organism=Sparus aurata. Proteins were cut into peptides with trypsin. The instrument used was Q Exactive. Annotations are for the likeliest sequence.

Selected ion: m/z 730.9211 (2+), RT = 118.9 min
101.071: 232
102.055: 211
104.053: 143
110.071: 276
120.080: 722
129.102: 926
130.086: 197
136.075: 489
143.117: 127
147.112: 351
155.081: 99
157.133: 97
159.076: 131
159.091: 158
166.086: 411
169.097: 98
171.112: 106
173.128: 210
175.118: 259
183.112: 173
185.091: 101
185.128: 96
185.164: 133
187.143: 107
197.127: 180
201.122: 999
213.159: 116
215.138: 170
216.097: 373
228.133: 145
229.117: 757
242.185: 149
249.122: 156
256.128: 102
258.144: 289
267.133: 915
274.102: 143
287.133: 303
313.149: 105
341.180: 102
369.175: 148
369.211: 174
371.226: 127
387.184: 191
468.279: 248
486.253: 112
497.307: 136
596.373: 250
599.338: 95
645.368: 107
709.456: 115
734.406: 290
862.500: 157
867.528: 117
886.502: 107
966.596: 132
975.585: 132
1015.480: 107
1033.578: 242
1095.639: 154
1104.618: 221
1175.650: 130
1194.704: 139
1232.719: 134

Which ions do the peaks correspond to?
102.06 Imm-E
120.08 Imm-F
166.09 y1
201.12 a2
229.12 b2
249.12 y2-H2O
256.13 int. PGT
258.14 int. TGV
267.13 y2
369.18 b4-H2O
369.21 int. PGTL
371.23 int. TGVL
387.18 b4
468.28 int. PGTLV
486.25 b5
599.34 b6
734.41 y7
862.50 y8
975.59 y9
1095.64 b11
1194.70 b12
1232.72 y12

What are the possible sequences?
VETGVLKPGTLVTF (99%)